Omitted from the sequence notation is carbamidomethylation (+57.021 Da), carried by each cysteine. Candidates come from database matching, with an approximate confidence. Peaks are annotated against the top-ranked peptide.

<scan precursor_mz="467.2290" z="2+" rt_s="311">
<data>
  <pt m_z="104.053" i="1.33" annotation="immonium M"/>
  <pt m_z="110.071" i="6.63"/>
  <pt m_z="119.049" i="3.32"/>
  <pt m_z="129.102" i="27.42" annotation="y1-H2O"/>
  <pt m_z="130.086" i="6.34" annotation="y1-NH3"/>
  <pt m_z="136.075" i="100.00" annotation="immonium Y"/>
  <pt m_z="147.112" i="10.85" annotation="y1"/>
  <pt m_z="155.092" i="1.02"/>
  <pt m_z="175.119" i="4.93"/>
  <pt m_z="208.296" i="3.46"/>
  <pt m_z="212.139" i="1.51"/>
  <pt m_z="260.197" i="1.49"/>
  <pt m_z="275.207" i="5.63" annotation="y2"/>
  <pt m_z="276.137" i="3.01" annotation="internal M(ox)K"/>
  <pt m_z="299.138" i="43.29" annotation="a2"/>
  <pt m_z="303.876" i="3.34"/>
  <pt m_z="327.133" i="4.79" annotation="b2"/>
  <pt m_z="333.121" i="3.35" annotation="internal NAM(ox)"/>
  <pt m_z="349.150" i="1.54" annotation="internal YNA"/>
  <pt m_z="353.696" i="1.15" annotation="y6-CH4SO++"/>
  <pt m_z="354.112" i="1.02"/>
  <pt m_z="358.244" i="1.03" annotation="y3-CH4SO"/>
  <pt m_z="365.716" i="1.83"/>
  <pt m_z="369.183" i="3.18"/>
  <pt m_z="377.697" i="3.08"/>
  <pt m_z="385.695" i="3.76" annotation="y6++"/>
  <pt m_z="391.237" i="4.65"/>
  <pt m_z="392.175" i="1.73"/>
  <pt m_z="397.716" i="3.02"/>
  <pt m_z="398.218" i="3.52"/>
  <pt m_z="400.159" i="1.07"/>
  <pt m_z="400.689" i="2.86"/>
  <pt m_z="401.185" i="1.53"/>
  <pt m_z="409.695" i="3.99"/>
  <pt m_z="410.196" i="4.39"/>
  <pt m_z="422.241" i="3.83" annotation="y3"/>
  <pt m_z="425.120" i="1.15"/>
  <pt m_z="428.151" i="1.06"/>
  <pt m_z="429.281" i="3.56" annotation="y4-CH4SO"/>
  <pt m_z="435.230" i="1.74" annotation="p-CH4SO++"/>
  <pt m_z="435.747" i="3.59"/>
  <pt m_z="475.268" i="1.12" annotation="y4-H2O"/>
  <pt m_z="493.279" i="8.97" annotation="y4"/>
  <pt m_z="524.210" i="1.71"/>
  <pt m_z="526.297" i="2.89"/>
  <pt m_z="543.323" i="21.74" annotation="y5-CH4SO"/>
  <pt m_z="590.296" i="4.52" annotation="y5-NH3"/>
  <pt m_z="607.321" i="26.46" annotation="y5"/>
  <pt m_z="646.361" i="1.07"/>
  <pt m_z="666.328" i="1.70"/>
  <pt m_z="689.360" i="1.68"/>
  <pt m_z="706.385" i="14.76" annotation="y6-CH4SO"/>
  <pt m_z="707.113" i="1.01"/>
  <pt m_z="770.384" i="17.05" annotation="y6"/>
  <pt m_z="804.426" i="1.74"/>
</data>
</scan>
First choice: YYNAM(ox)KK 0.99
Mods: oxidation on M5; Molecular formula: C42H64N10O12S; Calculated mass: 932.4426 Da; Explained intensity: 80%; Backbone bonds with an ion: 6 of 6; Neutral mass: 932.443 Da; Stretches of unproven order: none

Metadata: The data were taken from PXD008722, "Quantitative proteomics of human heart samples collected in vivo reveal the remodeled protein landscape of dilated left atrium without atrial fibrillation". Sample species: Homo sapiens. The sample: material: right atrium biopsy; clinical group: mitral valve regurgitation; fraction: 11. The digesting enzyme was trypsin. Instrument used: Q Exactive. Fragmentation used: HCD.